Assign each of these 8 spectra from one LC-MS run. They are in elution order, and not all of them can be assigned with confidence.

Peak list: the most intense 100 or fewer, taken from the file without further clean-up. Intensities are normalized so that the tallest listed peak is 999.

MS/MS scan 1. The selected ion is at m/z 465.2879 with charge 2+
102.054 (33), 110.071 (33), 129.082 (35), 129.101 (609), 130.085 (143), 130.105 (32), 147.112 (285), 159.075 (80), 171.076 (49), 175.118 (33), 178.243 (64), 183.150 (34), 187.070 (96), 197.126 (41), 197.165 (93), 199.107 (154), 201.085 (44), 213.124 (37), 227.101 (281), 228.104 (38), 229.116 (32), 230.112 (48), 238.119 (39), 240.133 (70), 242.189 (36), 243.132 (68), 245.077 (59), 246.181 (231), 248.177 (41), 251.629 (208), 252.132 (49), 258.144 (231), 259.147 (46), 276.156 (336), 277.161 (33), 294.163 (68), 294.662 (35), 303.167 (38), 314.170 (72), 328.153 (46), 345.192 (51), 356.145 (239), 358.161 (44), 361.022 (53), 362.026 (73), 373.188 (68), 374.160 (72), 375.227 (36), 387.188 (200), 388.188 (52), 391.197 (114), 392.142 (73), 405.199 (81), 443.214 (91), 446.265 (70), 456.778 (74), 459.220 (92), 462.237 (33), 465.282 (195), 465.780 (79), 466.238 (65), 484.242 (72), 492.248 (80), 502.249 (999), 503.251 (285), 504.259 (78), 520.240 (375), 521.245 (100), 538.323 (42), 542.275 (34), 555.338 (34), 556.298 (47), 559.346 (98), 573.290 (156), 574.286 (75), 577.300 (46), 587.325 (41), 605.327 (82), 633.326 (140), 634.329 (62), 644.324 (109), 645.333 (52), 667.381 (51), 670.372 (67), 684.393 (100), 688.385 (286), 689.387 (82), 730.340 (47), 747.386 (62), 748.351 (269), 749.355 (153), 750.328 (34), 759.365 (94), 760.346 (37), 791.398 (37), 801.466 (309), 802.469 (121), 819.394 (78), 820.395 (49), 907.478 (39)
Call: KLELAEVK, secure, 99%
PTMs: none | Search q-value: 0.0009
What each peak is: 102.054 is imm E, 129.101 is y1-H2O, 130.085 is y1-NH3, 130.105 is y1-H2O M+1, 147.112 is y1, 242.189 is b2, 246.181 is y2, 375.227 is y3, 446.265 is y4, 456.778 is precursor-NH3 2+, 538.323 is b5-NH3, 559.346 is y5, 670.372 is y6-H2O, 684.393 is b6, 688.385 is y6, 689.387 is y6 M+1, 801.466 is y7, 802.469 is y7 M+1

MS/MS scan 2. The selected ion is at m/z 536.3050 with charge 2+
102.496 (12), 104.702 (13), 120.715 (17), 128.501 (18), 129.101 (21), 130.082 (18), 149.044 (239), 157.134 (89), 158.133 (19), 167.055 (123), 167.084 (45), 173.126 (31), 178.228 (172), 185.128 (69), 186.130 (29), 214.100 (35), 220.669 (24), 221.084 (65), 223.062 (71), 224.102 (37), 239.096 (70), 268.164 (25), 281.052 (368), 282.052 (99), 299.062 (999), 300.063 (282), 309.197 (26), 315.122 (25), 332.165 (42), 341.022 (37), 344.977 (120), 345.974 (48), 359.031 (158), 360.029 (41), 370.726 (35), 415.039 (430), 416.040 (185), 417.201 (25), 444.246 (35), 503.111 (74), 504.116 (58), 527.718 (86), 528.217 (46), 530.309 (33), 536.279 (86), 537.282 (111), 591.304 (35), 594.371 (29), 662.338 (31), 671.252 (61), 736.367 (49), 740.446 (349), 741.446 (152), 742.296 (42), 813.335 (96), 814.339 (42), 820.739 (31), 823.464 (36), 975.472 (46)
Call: AIM[Oxidation]PLIQNR, probable, 85%
PTMs: oxidation on M3 | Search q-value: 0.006
What each peak is: 157.134 is a2, 185.128 is b2, 332.165 is b3, 370.726 is y6 2+, 444.246 is y7 2+, 530.309 is y4, 740.446 is y6, 741.446 is y6 M+1

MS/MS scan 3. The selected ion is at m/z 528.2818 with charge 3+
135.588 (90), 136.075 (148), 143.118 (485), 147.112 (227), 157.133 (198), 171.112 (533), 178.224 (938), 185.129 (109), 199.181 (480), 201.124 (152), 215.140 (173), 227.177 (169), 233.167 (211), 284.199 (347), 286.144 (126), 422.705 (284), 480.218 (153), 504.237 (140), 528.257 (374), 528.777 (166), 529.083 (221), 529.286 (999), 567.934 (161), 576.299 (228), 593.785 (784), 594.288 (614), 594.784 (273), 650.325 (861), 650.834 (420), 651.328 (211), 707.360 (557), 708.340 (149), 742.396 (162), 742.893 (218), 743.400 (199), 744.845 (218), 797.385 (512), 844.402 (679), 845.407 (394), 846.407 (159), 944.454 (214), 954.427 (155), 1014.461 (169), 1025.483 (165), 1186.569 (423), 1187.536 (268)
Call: VAILGDAVHMTEAQK, secure, 99%
PTMs: none | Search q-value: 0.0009
What each peak is: 143.118 is a2, 147.112 is y1, 157.133 is internal-AI-CO, 171.112 is b2, 185.129 is internal-AI, 199.181 is internal-IL-CO, 227.177 is internal-IL, 284.199 is b3, 422.705 is y7 2+, 576.299 is y5, 593.785 is y11 2+, 594.288 is y11 2+ M+1, 650.325 is y12 2+, 742.396 is y14 2+, 742.893 is y14 2+ M+1, 743.400 is y14 2+ M+2, 844.402 is y7, 845.407 is y7 M+1, 846.407 is y7 M+2, 1186.569 is y11

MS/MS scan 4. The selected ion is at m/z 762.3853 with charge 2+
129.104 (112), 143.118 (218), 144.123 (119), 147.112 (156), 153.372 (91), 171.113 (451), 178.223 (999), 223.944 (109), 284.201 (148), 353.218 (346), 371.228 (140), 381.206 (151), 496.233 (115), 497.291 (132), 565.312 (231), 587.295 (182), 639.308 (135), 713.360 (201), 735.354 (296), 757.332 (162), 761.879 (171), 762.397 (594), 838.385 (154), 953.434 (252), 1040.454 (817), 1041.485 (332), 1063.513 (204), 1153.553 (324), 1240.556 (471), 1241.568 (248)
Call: AVLSISDAEAADAYK, secure, 99%
PTMs: none | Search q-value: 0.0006
What each peak is: 129.104 is y1-H2O, 143.118 is a2, 147.112 is y1, 171.113 is b2, 284.201 is b3, 353.218 is b4-H2O, 371.228 is b4, 381.206 is y3, 496.233 is y4, 838.385 is y8, 953.434 is y9, 1040.454 is y10, 1153.553 is y11, 1240.556 is y12, 1241.568 is y12 M+1

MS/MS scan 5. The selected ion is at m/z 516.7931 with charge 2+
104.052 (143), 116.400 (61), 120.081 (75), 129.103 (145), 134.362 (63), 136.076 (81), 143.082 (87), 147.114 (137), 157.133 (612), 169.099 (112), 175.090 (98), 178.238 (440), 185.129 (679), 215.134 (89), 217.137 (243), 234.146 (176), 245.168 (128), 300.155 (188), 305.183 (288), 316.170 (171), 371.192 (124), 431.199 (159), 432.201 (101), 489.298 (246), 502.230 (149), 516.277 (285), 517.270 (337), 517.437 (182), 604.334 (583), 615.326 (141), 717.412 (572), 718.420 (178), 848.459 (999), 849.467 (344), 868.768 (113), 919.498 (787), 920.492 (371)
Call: IAMLDAIASK, secure, 99%
PTMs: none | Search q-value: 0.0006
What each peak is: 104.052 is imm M, 129.103 is y1-H2O, 147.114 is y1, 157.133 is a2, 185.129 is b2, 234.146 is y2, 300.155 is internal-LDA, 305.183 is y3, 316.170 is b3, 371.192 is internal-DAIA, 431.199 is internal-AMLD, 489.298 is y5, 604.334 is y6, 615.326 is b6, 717.412 is y7, 718.420 is y7 M+1, 848.459 is y8, 849.467 is y8 M+1, 919.498 is y9

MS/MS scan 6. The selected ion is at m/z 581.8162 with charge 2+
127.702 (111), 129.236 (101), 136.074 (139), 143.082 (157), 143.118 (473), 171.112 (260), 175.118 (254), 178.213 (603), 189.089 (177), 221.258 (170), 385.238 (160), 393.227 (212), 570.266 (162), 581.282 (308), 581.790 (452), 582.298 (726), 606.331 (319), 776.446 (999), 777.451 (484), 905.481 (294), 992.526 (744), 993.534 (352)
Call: GLSEGLNVAFR, uncertain, 50%; else GISEGLNVAFR, uncertain, 45%
Leucine and isoleucine cannot be told apart here.
What each peak is (top candidate): 143.118 is a2, 171.112 is b2, 175.118 is y1, 393.227 is y3, 606.331 is y5, 776.446 is y7, 777.451 is y7 M+1, 905.481 is y8, 992.526 is y9, 993.534 is y9 M+1

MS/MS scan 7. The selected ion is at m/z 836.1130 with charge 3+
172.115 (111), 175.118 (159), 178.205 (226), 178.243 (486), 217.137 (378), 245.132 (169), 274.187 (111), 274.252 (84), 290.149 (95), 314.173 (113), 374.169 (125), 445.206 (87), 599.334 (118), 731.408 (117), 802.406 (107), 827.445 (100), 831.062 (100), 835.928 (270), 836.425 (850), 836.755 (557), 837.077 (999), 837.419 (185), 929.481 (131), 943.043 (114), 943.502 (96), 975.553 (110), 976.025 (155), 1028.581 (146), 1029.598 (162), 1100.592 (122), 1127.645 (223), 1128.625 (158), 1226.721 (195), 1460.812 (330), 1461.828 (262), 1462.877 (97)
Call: MLEALGM[Oxidation]GNLPHVVVQTTPVEVR, probable, 90%
PTMs: oxidation on M7 | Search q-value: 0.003
What each peak is: 175.118 is y1, 217.137 is a2, 245.132 is b2, 274.187 is y2, 314.173 is internal-LEA, 374.169 is b3, 445.206 is b4, 1028.581 is y9, 1127.645 is y10, 1226.721 is y11, 1460.812 is y13, 1461.828 is y13 M+1

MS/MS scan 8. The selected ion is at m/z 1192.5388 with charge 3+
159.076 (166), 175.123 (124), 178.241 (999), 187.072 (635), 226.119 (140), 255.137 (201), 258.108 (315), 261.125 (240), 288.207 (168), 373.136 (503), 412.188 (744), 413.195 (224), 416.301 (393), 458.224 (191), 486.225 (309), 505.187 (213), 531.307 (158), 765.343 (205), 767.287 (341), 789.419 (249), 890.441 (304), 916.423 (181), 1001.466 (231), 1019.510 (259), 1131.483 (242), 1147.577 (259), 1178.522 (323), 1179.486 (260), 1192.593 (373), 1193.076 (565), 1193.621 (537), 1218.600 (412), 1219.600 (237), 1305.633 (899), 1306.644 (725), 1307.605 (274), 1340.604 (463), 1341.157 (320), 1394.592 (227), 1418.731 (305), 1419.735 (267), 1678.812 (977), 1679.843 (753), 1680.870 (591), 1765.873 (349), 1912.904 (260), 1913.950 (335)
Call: GEADLPAGADPYEDFDFSPYLSAEQTEEDLRK, probable, 90%
PTMs: none | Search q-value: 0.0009
What each peak is: 159.076 is a2, 187.072 is b2, 226.119 is internal-PAG, 258.108 is b3, 261.125 is internal-PY, 373.136 is b4, 416.301 is y3, 458.224 is a5, 486.225 is b5, 767.287 is internal-PYEDFD, 789.419 is y6, 890.441 is y7, 1147.577 is y9, 1218.600 is y10, 1219.600 is y10 M+1, 1305.633 is y11, 1306.644 is y11 M+1, 1418.731 is y12, 1419.735 is y12 M+1, 1678.812 is y14, 1765.873 is y15, 1912.904 is y16

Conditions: Sample organism: Pyropia haitanensis. Recorded for this sample: material: thalli; treatment: hydrated (control). The protease used was trypsin. MS instrument: Orbitrap Fusion Lumos | fragmentation: HCD.